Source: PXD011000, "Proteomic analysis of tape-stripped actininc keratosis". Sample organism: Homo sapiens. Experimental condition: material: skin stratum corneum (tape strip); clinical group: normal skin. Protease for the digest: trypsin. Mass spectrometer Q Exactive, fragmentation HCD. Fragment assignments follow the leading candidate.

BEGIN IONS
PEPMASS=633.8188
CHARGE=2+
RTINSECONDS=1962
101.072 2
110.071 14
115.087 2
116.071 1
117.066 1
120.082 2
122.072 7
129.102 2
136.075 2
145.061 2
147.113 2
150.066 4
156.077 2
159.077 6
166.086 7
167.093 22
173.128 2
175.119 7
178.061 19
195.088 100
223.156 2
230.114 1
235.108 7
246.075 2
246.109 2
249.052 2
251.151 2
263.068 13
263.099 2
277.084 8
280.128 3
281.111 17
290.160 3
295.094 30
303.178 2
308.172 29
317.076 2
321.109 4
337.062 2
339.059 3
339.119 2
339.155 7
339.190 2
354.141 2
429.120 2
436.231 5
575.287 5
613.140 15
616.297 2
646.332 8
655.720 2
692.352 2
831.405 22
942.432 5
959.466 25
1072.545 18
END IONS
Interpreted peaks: 101.072 [Q immonium], 110.071 [H immonium], 117.066 [int(GS-CO)], 145.061 [int(GS)], 167.093 [a(2)], 175.119 [y(1)], 195.088 [b(2)], 223.156 [int(HI-CO)], 251.151 [int(HI)], 290.160 [b(3)-H2O], 303.178 [y(2)], 308.172 [b(3)], 436.231 [b(4)], 575.287 [y(5)], 646.332 [y(6)], 692.352 [b(7)], 831.405 [y(8)], 942.432 [y(9)-NH3], 959.466 [y(9)], 1072.545 [y(10)]
Best candidate: GHIQGQAGSQQR
Confidence in the match: firm, 99%
PTMs: none
Calculated mass: 1265.6225 Da
Precursor error: +0.4 ppm
Matched intensity: 59%
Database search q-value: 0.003
Protein match: Filaggrin-2 (FLG2, Q5D862)
Species: Homo sapiens
Observed mass: 1265.623 Da
Termini: one end was not made by the enzyme